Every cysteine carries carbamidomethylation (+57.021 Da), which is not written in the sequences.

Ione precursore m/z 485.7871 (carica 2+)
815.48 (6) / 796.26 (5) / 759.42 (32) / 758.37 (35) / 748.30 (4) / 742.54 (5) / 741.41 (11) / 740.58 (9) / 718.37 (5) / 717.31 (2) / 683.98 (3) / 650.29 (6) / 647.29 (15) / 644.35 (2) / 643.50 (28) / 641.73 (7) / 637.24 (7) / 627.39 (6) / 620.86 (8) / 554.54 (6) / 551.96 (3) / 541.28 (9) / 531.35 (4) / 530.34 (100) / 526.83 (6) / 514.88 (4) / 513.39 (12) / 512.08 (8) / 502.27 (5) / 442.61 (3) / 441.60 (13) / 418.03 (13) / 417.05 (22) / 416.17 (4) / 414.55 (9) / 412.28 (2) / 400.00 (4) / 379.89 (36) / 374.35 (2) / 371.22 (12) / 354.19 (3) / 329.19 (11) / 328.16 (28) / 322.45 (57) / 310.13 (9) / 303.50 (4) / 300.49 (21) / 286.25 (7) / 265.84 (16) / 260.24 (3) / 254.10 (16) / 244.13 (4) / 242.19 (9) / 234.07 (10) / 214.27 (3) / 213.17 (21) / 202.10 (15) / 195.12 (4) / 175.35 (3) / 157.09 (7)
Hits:
1. (fo)-ALDLINKR: good
Modifications: formylation on the N-terminus; Molecular formula: C42H75N13O13; Monoisotopic mass: 969.5607 Da; Matched intensity: 57%; Backbone bonds with an ion: 4 of 7; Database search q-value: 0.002; From protein: Histidine-rich glycoprotein (HRG, P04196); Protein's organism: Homo sapiens; Precursor neutral mass: 969.560 Da
Ions assigned:
417.05: y3
530.34: y4
265.84: y4++
643.50: y5
322.45: y5++
758.37: y6
379.89: y6++
213.17: b2
328.16: b3
157.09: y1-H2O
286.25: y2-NH3
513.39: y4-NH3
741.41: y6-NH3
195.12: b2-H2O
310.13: b3-H2O
650.29: b6-H2O
531.35: y4 13C
644.35: y5 13C
742.54: y6-NH3 13C

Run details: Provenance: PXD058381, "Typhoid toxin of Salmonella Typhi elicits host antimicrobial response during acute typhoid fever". organism=Homo sapiens. Plasma proteomics of human participants challenged with wild-type toxigenic or toxin-negative Salmonella Typhi, compared with uninfected baseline samples. The study asks which host proteins are released in response to typhoid toxin during bacteraemia. Recorded for this sample: material: blood plasma, immunodepleted of 14 abundant proteins. The digestion used trypsin. The peptide ions were fragmented by CID; the mass spectrometer was LTQ Orbitrap Elite. MS2 resolution: low (0.5 m/z tolerance).